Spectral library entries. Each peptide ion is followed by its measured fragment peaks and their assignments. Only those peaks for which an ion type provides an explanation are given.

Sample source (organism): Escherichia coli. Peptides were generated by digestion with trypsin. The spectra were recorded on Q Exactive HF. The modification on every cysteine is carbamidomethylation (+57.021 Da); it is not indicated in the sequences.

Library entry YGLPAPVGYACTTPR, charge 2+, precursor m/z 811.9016
136.0755 8 imm(Y)
175.1183 3 y1+
183.1487 6 LP-CO internal
197.1280 11 PV internal
211.1433 4 LP internal
221.0915 21 b2+
254.1497 3 PVG internal
266.1501 4 PAP internal
268.1649 5 GLP internal
272.1710 8 y2+
282.1806 5 LPA internal
334.1754 11 b3+
339.2018 5 GLPA internal
365.2176 6 PAPV internal
373.2190 3 y3+
417.2156 4 PVGY internal
422.2390 3 PAPVG internal
431.2279 3 b4+
474.2695 20 y4+
502.2643 16 b5+
561.2735 100 y10++
596.7920 11 y11++
634.2972 6 y5+
645.3179 55 y12++
701.8598 7 y13++
702.3622 8 y13++ 13C
705.3336 15 y6+
868.3950 11 y7+
925.4179 43 y8+
1024.4830 9 y9+
1121.5391 80 y10+
1192.5760 13 y11+
1289.6287 34 y12+
Certainty: confident

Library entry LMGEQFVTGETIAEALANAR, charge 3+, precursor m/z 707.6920
185.1268 20 IA internal
215.1378 26 TI internal
245.1319 9 b2+
360.1979 24 y3+
431.2386 74 y4+
544.3200 58 y5+
559.2591 10 b5+
615.3563 62 y6+
744.3986 71 y7+
805.3903 23 b7+
815.4363 100 y8+
906.4380 19 b8+
928.5200 10 y9+
1029.5591 10 y10+
1092.4948 14 b10+
1175.5369 31 b11-H2O+
1193.5443 17 b11+
Certainty: confident